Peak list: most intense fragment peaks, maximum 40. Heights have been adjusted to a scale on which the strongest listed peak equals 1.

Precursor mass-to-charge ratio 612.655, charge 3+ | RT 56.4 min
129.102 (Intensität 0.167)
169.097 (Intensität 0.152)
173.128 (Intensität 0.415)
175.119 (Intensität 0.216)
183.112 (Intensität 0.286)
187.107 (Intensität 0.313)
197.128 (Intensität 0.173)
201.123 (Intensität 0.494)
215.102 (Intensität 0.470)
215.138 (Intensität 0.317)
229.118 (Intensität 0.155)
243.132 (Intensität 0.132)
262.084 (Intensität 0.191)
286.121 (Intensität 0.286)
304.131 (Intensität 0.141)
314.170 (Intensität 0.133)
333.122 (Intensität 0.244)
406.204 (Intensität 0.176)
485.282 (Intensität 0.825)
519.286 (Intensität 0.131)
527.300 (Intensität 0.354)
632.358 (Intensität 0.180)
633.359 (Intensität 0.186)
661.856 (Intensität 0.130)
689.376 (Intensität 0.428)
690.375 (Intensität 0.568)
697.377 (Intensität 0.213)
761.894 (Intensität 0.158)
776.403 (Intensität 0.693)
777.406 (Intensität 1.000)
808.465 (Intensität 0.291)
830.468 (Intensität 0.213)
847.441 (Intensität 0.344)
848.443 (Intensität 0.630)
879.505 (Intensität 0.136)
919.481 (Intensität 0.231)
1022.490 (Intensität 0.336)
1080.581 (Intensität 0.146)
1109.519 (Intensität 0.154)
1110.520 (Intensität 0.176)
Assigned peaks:
| m/z | ion |
|---|---|
| 808.47 | y7 |
| 879.51 | y8 |
| 1080.58 | y10 |
| 661.86 | y12++ |
| 697.38 | y13++ |
| 761.89 | y14++ |
| 215.10 | b2 |
| 314.17 | b3 |
| 129.10 | y1-H2O |
| 187.11 | a2 |
Best match: VDVEALENSAGATYIRK 90%
Modifications: none
Explained intensity: 18%
Bond coverage: 7 of 16
Protein match: Signal recognition particle subunit SRP72 (SRP72, O76094)
Taxon: Homo sapiens
Residues the ladder does not order: V1-D2, L6-E7, N8-S9, G11-K17

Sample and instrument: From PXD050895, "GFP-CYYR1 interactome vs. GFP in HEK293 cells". Sample source (organism): Homo sapiens. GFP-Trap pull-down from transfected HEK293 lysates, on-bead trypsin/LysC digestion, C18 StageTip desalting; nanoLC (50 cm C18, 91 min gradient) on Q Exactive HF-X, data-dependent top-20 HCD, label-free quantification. Sample conditions: strain: HEK293; material: cell lysate; extract: GFP-Trap affinity pull-down. The protein sample was treated with trypsin for digestion. Run on Q Exactive HF-X, fragmented with HCD.